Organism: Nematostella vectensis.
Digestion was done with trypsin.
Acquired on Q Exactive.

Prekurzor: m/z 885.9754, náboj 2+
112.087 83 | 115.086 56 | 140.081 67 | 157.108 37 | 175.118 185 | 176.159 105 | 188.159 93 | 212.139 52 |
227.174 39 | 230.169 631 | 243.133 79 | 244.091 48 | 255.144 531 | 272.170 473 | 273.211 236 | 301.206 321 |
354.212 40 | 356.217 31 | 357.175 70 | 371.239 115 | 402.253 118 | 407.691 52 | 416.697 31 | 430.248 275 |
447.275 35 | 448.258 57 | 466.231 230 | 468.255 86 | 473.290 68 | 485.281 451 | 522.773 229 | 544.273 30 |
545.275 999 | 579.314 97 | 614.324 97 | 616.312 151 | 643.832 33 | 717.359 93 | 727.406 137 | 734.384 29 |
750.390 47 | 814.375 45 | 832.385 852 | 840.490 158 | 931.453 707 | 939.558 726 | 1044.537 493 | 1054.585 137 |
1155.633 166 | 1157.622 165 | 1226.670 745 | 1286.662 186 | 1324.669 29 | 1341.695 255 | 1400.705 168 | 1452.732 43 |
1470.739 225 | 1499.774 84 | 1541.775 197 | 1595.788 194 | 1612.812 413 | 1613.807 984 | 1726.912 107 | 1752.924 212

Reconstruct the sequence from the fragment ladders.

With m/z 885.9754 and charge 2+, the precursor has a neutral mass of 1769.936 Da.

The y series goes from the C-terminus, and its starting value is water plus a proton (19.018):
y1 175.118: +156.100 = R
y2 272.170: +97.052 = P
y3 371.239: +99.069 = V
y4 485.281: +114.042 = N
y5 614.324: +129.043 = E
y6 727.406: +113.082 = L/I
y7 840.490: +113.084 = L/I
y8 939.558: +99.068 = V
y9 1054.585: +115.027 = D
y10 1155.633: +101.048 = T
y11 1226.670: +71.037 = A
y12 1341.695: +115.025 = D
y13 1470.739: +129.044 = E
What remains between the final y ion and the whole peptide (MH+)? 300.20 = A with the terminal +229.16

We read the b series from the N-terminus, starting from a proton (1.007):
b1 301.206: +300.199 = A with the terminal +229.16
b2 430.248: +129.042 = E
b3 545.275: +115.027 = D
b4 616.312: +71.037 = A
b5 717.359: +101.047 = T
b6 832.385: +115.026 = D
b7 931.453: +99.068 = V
b8 1044.537: +113.084 = L/I
b9 1157.622: +113.085 = L/I
b10 1286.662: +129.040 = E
b11 1400.705: +114.043 = N
b12 1499.774: +99.069 = V
Step from the last b ion to MH+ less water: 253.16 = possibly P + R

The peptide matched here is [+229.1629]-AEDATDVILENVPR; its mass is calculated as 1769.936 Da. The steps do not tell L from I, so the letters chosen there are not shown by the ladders.

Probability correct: 99%
What each peak is: immonium R-NH3 (112.087), y1-H2O (157.108), y1 (175.118), int IL (227.174), tag ion (230.169), int LE (243.133), int EN (244.091), y2-NH3 (255.144), y2 (272.170), a1 (273.211), b1 (301.206), y3-NH3 (354.212), int ILE (356.217), int LEN (357.175), y3 (371.239), a2 (402.253), b2 (430.248), y4-NH3 (468.255), y4 (485.281), b3 (545.275), y5 (614.324), b4 (616.312), b5 (717.359), y6 (727.406), b6-H2O (814.375), b6 (832.385), y7 (840.490), b7 (931.453), y8 (939.558), b8 (1044.537), y9 (1054.585), y10 (1155.633), b9 (1157.622), y11 (1226.670), b10 (1286.662), y12-NH3 (1324.669), y12 (1341.695), b11 (1400.705), y13-H2O (1452.732), y13 (1470.739), b12 (1499.774)